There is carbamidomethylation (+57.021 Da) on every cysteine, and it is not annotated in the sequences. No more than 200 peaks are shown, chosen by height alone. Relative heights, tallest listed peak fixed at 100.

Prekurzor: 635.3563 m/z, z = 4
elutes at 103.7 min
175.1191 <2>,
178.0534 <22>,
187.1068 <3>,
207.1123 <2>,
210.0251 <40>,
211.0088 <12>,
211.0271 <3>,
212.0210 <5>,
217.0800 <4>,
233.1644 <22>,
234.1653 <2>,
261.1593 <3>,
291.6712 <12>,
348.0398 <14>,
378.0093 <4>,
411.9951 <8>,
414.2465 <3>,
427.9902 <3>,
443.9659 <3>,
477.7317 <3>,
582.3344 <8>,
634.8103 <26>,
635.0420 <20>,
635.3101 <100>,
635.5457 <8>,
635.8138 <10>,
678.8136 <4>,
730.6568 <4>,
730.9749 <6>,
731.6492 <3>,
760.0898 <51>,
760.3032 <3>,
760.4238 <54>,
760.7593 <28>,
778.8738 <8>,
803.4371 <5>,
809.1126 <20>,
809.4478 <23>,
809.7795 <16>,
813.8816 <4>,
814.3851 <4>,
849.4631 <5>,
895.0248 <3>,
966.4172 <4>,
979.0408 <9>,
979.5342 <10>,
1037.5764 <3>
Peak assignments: 175.1191: y1 | 414.2465: y4 | 582.3344: y6 | 291.6712: y6^2+ | 895.0248: y18^2+ | 760.0898: y22^3+ | 809.1126: y23^3+ | 261.1593: b2 | 979.0408: b18^2+ | 233.1644: a2 | 234.1653: a2 isotope | 760.4238: y22^3+ isotope | 760.7593: y22^3+ 2nd isotope | 809.4478: y23^3+ isotope | 809.7795: y23^3+ 2nd isotope | 979.5342: b18^2+ isotope
Leading candidate: LFSMDRPAGLSSSLRPLKPAAAPR
Reliability: probable
Lower-ranked matches: nothing close
Chemical formula: C112H188N34O31S
Calculated monoisotopic mass: 2537.3900 Da
Mass error: +2.4 ppm
Bonds covered: 6 of 23
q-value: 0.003
Precursor neutral mass: 2537.396 Da
Order not shown by the fragments: S3-R6, P7-K18, P19-A20, A21-P23

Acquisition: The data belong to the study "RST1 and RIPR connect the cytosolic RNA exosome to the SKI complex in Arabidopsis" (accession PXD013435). Sampled organism(s): Arabidopsis thaliana. Conditions of this sample: strain: Col-0; material: flower buds. The proteins underwent trypsin digestion. The experiment used Q Exactive as its mass spectrometer.